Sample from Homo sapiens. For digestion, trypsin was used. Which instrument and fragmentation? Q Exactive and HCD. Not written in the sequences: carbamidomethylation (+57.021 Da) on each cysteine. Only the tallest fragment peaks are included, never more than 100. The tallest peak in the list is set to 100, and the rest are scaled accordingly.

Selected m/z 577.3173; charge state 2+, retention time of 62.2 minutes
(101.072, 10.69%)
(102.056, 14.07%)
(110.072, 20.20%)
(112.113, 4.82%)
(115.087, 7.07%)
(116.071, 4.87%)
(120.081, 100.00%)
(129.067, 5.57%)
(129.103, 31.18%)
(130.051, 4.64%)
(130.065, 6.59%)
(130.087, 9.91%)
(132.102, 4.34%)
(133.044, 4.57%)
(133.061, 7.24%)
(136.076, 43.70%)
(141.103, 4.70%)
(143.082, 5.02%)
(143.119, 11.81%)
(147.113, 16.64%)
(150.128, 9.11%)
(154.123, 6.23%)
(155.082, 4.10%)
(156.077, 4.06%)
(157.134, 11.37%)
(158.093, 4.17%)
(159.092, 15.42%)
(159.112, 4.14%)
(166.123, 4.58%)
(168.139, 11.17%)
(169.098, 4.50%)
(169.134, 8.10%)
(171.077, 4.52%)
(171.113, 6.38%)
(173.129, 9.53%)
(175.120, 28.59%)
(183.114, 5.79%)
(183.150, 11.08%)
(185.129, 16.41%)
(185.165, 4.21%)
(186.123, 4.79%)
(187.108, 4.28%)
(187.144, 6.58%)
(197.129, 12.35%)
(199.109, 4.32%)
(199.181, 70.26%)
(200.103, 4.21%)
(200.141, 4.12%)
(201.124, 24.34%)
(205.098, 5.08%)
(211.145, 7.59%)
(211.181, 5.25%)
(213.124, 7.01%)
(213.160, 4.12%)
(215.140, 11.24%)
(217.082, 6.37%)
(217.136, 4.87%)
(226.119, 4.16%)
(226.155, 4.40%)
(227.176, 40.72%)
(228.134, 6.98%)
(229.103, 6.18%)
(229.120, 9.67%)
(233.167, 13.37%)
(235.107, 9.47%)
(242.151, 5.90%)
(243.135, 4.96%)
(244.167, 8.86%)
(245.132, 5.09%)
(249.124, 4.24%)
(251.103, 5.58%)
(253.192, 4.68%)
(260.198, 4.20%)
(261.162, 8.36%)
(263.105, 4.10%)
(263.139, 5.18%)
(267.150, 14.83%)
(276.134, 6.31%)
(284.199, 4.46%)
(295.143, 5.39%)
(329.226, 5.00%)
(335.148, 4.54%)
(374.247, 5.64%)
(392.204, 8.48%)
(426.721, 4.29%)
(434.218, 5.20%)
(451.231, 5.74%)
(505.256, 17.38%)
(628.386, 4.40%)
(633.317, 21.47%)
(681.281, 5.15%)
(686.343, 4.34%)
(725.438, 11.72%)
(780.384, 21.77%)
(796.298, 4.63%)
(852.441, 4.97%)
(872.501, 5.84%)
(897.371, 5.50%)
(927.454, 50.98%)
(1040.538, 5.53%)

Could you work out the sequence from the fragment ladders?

Precursor m/z 577.3173 at 2+ works out to 1152.620 Da neutral mass.

From the C-terminus, the y series, with water plus one proton (19.018) as its origin:
y1 175.120: +156.102 = R
y2 335.148: +160.028 = C(+57.02)
y3 434.218: +99.070 = V
y4 505.256: +71.038 = A
y5 633.317: +128.061 = Q
y6 780.384: +147.067 = F
y7 927.454: +147.070 = F
y8 1040.538: +113.084 = L/I
Final y -> MH+: 113.09 = L/I

The b ions, taken from the N-terminus, build up from a proton (1.007):
b2 227.176: +226.169 = a mass that would fit L/I + L/I
b3 374.247: +147.071 = F

Matched to IIFFQAVCR, 1152.611 Da calc. These steps cannot tell L from I.

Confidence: 99%
Peaks accounted for:
- 175.120: y1+
- 335.148: y2+
- 434.218: y3+
- 505.256: y4+
- 633.317: y5+
- 780.384: y6+
- 927.454: y7+
- 1040.538: y8+
- 227.176: b2+
- 374.247: b3+
- 158.093: y1-NH3+
- 199.181: a2+
- 101.072: imm(Q)
- 120.081: imm(F)
- 133.044: imm(C(cam))